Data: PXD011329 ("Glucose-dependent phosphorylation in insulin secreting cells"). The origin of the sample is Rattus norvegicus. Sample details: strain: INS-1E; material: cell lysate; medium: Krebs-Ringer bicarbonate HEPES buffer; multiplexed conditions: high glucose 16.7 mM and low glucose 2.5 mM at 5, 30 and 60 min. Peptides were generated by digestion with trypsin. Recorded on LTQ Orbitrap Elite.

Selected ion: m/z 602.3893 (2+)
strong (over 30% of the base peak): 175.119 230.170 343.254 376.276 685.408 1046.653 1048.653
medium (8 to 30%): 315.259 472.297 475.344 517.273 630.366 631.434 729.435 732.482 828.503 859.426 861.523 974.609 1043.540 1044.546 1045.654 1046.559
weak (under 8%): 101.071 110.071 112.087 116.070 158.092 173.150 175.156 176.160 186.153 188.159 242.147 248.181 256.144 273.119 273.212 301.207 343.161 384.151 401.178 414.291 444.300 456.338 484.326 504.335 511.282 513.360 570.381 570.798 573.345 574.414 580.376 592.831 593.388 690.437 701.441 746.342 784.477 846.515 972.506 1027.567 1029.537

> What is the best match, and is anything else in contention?
(+229.16)-LETGVVK(+229.16)
Estimated confidence: almost certain, 99%
Lower-ranked matches: none found

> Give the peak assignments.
{"230.170": "intact tag", "315.259": "a1", "343.254": "b1", "376.276": "y1", "444.300": "a2", "472.297": "b2", "475.344": "y2", "573.345": "b3", "574.414": "y3", "593.388": "parent-H2O++", "630.366": "b4", "631.434": "y4", "701.441": "a5", "729.435": "b5", "732.482": "y5", "828.503": "b6", "861.523": "y6"}

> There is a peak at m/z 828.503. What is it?
The peak at m/z 828.503 comes from b6, that is, the first 6 residues (LETGVV), charge 1+.

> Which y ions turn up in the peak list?
y1, y2, y3, y4, y5 and y6.

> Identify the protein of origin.
Neuronal migration protein doublecortin (Dcx, Q9ESI7), residues 220 to 226.